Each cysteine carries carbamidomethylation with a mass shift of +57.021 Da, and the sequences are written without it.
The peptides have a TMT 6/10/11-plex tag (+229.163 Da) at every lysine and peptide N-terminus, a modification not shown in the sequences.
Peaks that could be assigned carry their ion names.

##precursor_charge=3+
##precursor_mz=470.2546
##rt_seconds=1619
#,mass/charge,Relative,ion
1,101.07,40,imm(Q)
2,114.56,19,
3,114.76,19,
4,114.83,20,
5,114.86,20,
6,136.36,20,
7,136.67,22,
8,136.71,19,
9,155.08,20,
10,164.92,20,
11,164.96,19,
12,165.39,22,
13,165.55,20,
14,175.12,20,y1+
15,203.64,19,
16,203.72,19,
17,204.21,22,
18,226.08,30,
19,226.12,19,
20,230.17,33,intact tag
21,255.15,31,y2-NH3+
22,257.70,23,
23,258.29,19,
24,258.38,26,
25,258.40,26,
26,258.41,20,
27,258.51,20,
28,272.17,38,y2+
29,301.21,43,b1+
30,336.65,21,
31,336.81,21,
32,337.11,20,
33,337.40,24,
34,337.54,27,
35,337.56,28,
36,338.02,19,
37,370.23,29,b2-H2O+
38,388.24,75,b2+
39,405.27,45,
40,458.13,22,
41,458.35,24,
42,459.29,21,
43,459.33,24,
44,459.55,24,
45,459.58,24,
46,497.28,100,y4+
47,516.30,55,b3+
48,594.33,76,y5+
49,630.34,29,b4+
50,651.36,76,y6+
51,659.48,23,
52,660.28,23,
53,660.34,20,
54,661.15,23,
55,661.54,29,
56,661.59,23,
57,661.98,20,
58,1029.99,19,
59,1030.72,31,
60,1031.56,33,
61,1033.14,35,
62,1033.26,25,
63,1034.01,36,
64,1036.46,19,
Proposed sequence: ASQNQGPPQPR
Conf.: 0.99
Chemical formula: C56[13C]4H98N19[15N]O19
Bonds covered: 9 of 10
Taxon: Mus musculus
Order not fixed by the main ion series: P8-Q9

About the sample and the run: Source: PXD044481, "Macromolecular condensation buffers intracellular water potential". Sample origin: Mus musculus. Sample conditions: material: primary lung fibroblasts; tmt channels: control, hypoosmotic, hyperosmotic, low temperature, high temperature (duplicates) mixed in one run. Digest: trypsin. The spectra come from Q Exactive, and fragmentation was by HCD.